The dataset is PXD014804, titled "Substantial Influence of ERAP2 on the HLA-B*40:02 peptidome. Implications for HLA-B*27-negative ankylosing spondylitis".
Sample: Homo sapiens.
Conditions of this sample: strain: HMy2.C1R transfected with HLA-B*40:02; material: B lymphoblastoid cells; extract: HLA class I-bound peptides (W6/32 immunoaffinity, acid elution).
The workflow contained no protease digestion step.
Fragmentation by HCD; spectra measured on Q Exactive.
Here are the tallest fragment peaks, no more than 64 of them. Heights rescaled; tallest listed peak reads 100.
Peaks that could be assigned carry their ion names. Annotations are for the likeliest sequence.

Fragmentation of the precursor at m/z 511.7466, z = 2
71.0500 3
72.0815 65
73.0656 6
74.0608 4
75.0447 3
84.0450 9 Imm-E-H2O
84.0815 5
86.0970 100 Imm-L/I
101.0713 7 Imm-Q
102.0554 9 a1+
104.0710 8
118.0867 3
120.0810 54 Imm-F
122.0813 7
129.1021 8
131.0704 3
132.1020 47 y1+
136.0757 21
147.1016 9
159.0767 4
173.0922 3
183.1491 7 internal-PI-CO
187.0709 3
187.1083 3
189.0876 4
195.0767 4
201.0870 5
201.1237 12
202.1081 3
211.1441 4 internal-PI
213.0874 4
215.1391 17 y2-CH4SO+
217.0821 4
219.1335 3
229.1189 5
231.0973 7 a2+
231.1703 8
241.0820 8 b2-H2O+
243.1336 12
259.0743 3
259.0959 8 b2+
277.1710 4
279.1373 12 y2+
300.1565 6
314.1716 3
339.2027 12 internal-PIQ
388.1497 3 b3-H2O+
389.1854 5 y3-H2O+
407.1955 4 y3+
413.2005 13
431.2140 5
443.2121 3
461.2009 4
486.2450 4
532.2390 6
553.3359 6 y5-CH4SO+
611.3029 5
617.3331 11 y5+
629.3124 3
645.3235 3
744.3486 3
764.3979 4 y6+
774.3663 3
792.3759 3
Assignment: EEFPIQM(ox)L
Estimated probability: 99%
Alternatives: -
PTMs: oxidation on M7
Molecular formula: C46H71N9O15S
Monoisotopic mass: 1021.4790 Da
Backbone bonds with an ion: 5 of 7
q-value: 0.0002
Neutral mass: 1021.479 Da